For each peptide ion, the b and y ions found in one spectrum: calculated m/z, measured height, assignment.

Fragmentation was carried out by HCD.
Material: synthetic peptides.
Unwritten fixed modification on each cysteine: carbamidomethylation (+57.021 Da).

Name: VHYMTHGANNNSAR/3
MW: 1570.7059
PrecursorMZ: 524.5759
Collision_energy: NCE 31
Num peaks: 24
175.119 120 y1
237.135 999 b2
246.156 51 y2
333.188 90 y3
338.162 21 y6++
385.176 70 b6++
400.198 155 b3
413.687 94 b7++
447.231 105 y4
449.205 50 b8++
470.721 387 y9++
506.227 38 b9++
521.245 297 y10++
561.274 131 y5
586.765 181 y11++
632.286 51 b5
668.297 923 y12++
675.317 291 y6
736.826 101 y13++
746.354 196 y7
769.345 29 b6
803.375 926 y8
940.434 101 y9
1041.482 88 y10

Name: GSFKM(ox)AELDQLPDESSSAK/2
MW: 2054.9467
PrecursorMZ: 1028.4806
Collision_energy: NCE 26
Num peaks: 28
147.113 28 y1
218.150 47 y2
292.129 8 b3
305.182 65 y3
392.214 72 y4
420.224 105 b4
479.246 129 y5
567.260 94 b5
608.289 184 y6
638.297 112 b6
723.316 32 y7
767.339 143 b7
820.368 999 y8
880.423 139 b8
882.920 113 y16++
933.452 214 y9
955.428 31 b18++
956.454 71 y17++
995.450 226 b9
1061.511 260 y10
1123.509 94 b10
1176.538 201 y11
1236.593 276 b11
1289.622 163 y12
1418.665 74 y13
1448.673 42 b13
1489.702 97 y14
1636.737 45 y15

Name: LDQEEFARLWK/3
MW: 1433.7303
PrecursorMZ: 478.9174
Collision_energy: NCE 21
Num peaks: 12
147.113 25 y1
229.118 277 b2
357.177 26 b3
410.745 25 y6++
475.266 60 y7++
486.219 18 b4
495.238 8 b8++
539.788 185 y8++
603.817 795 y9++
644.820 10 b10++
661.330 999 y10++
989.469 10 b8

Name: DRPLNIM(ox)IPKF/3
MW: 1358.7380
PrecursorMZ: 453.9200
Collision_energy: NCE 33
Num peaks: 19
166.086 210 y1
196.121 12 y3++
272.135 170 b2
294.181 274 y2
298.661 70 b5++
326.180 21 y5++
355.203 33 b6++
369.188 76 b3
382.722 39 y6++
391.234 771 y3
428.721 17 b7++
482.272 329 b4
504.318 217 y4
596.315 999 b5
651.353 177 y5
709.399 237 b6
764.438 43 y6
856.435 76 b7
969.519 11 b8

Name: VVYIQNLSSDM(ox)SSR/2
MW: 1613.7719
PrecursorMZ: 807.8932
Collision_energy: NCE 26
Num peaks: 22
175.119 57 y1
199.144 429 b2
262.151 50 y2
349.183 57 y3
362.207 852 b3
475.292 232 b4
496.218 77 y4
570.751 132 y10++
603.350 121 b5
611.245 106 y5
627.293 92 y11++
698.277 285 y6
708.825 426 y12++
717.393 99 b6
758.359 33 y13++
785.309 999 y7
830.477 122 b7
898.393 383 y8
1012.436 863 y9
1140.495 967 y10
1253.579 313 y11
1416.642 307 y12

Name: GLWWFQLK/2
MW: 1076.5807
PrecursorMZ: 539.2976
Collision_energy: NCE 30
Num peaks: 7
147.113 109 y1
171.113 109 b2
260.197 117 y2
454.245 83 y6++
535.324 606 y4
721.403 999 y5
907.482 614 y6

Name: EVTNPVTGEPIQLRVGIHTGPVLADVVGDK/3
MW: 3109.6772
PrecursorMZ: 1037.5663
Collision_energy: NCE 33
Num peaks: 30
147.113 290 y1
229.118 999 b2
262.140 199 y2
319.161 744 y3
330.166 481 b3
418.230 752 y4
444.209 419 b4
517.298 812 y5
541.262 204 b5
632.325 357 y6
640.330 75 b6
654.351 177 y13++
703.362 364 y7
816.446 275 y8
817.449 110 b15++
866.989 72 y17++
915.515 54 y9
923.531 124 y18++
987.560 88 y19++
1012.567 241 y10
1069.589 435 y11
1092.629 865 y21++
1157.150 123 y22++
1170.636 307 y12
1204.668 72 b23++
1236.184 613 y24++
1285.719 140 y25++
1307.695 151 y13
1334.245 396 y26++
1441.790 61 y28++

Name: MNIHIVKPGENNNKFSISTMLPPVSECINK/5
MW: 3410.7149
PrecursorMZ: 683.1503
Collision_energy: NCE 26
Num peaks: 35
147.113 22 y1
246.091 22 b2
261.156 34 y2
359.175 6 b3
374.240 9 y3
375.676 14 y6++
473.737 59 y8++
496.234 20 b4
522.263 999 y9++
534.270 34 y4
578.805 9 y10++
609.318 30 b5
617.324 25 b11++
646.340 28 b17+++
663.313 35 y5
674.346 41 b12++
675.351 31 b18+++
689.020 7 y18+++
708.386 27 b6
709.034 91 b19+++
731.367 30 b13++
738.365 21 y13++
750.345 186 y6
752.714 128 b20+++
790.408 103 b21+++
795.414 20 b14++
849.413 53 y7
868.949 26 b15++
912.465 12 b16++
946.466 214 y8
969.007 16 b17++
1013.501 10 b27+++
1043.519 117 y9
1063.047 19 b19++
1128.567 31 b20++

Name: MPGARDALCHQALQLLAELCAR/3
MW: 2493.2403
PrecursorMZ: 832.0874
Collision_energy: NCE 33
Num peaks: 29
175.119 80 y1
246.156 26 y2
406.187 35 y3
486.723 22 b9++
519.271 105 y4
555.253 124 b10++
619.282 633 b11++
628.287 46 b6
648.313 114 y5
654.800 699 b12++
711.342 269 b13++
719.350 312 y6
775.372 410 b14++
812.408 82 b8
831.914 248 b15++
832.435 999 y7
841.927 18 y14++
888.456 52 b16++
923.974 30 b17++
945.519 326 y8
972.439 154 b9
988.496 25 b18++
1073.577 312 y9
1109.498 126 b10
1182.107 30 y21++
1186.661 217 y10
1257.698 244 y11
1385.757 57 y12
1421.678 22 b13

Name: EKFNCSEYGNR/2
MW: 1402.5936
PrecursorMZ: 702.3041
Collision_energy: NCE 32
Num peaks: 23
175.119 169 y1
258.145 167 b2
289.162 59 y2
346.183 346 y3
405.213 413 b3
443.180 21 y7++
500.201 18 y8++
509.247 504 y4
519.256 52 b4
573.735 24 y9++
637.783 329 y10++
638.289 425 y5
679.287 22 b5
725.321 568 y6
766.319 12 b6
885.352 506 y7
895.361 25 b7
999.395 771 y8
1058.425 7 b8
1115.446 4 b9
1146.463 999 y9
1229.489 9 b10
1274.558 4 y10

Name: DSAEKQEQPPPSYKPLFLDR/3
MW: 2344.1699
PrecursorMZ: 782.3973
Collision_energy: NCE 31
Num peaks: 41
175.119 185 y1
203.066 73 b2
274.103 69 b3
290.146 11 y2
380.721 51 y6++
394.675 41 b7++
403.146 97 b4
403.230 16 y3
444.769 46 y7++
458.704 138 b8++
507.230 83 b9++
526.300 17 y8++
531.241 42 b5
550.298 58 y4
555.757 28 b10++
569.816 14 y9++
618.343 151 y10++
659.299 129 b6
663.382 42 y5
666.869 587 y11++
715.396 999 y12++
760.435 840 y6
779.425 18 y13++
788.342 159 b7
843.946 46 y14++
888.530 85 y7
907.975 74 y15++
916.401 485 b8
972.023 58 y16++
1013.453 50 b9
1036.544 17 y17++
1051.594 59 y8
1072.063 24 y18++
1086.036 14 b19++
1110.506 12 b10
1138.625 81 y9
1235.678 324 y10
1294.591 17 b12
1332.731 234 y11
1429.784 98 y12
1457.654 32 b13

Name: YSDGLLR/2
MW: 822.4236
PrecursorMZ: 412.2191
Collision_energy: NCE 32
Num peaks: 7
175.119 241 y1
251.103 65 b2
288.203 102 y2
401.287 37 y3
458.309 739 y4
573.336 537 y5
660.367 999 y6

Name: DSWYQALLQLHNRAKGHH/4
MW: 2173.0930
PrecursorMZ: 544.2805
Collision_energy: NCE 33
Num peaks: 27
156.077 999 y1
203.066 125 b2
293.136 56 y2
319.502 10 y8+++
350.157 85 y3
389.146 56 b3
399.883 9 y10+++
410.220 54 y7++
437.578 60 y11+++
475.272 55 y12+++
478.750 112 y8++
498.952 97 y13+++
535.292 205 y9++
541.638 50 y14+++
549.289 12 y5
552.209 11 b4
595.992 98 y15+++
599.321 193 y10++
655.863 267 y11++
705.390 16 y6
712.405 210 y12++
747.924 416 y13++
811.953 112 y14++
819.433 27 y7
893.485 35 y15++
956.492 18 y8
1069.576 9 y9